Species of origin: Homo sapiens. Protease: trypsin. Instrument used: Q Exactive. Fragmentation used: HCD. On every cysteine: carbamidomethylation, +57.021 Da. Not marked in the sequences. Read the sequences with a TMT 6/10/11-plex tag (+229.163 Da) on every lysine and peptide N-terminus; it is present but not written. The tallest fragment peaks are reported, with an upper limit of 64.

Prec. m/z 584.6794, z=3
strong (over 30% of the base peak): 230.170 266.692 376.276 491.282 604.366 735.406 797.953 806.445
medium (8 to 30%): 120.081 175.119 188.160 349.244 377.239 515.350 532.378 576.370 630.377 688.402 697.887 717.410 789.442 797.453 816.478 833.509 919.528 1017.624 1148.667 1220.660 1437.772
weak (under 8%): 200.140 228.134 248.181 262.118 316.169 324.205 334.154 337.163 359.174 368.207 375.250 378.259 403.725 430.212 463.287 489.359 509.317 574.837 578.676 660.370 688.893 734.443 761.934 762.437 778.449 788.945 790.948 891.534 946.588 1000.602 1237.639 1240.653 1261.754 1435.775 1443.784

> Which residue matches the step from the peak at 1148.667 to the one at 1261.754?
A residue mass of 113.084, that of leucine or isoleucine (L/I), matches the observed gap of 113.087.

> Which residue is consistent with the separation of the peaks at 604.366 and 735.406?
Gap: 131.040 | Match: methionine (M) | Residue mass: 131.040

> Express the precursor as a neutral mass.
M = (m/z − 1.00728) × 3 = 1751.016 Da.

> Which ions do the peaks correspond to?
120.081 imm(F) | 200.140 internal NL-CO | 228.134 internal NL | 230.170 intact tag | 266.692 y2(2+) | 316.169 internal LMA | 324.205 y3(2+) | 349.244 a1 | 359.174 internal NLM | 376.276 y1 | 377.239 b1 | 430.212 internal NLMA | 463.287 a2 | 491.282 b2 | 509.317 y7(2+) | 515.350 y2-NH3 | 532.378 y2 | 574.837 y8(2+) | 576.370 a3 | 578.676 precursor-H2O(3+) | 604.366 b3 | 630.377 y3-NH3 | 688.402 y10(2+) | 717.410 y4-NH3 | 734.443 y4 | 735.406 b4 | 778.449 a5 | 806.445 b5 | 816.478 y5-NH3 | 833.509 y5 | 891.534 a6 | 919.528 b6 | 946.588 y6 | 1017.624 y7 | 1148.667 y8 | 1220.660 b9 | 1261.754 y9

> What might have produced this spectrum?
#1 FNLMAIVSDRK | confident, 99%

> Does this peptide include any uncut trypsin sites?
The peptide has 1, after R10.

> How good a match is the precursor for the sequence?
The theoretical m/z is 584.6796, which gives an error of -0.3 ppm.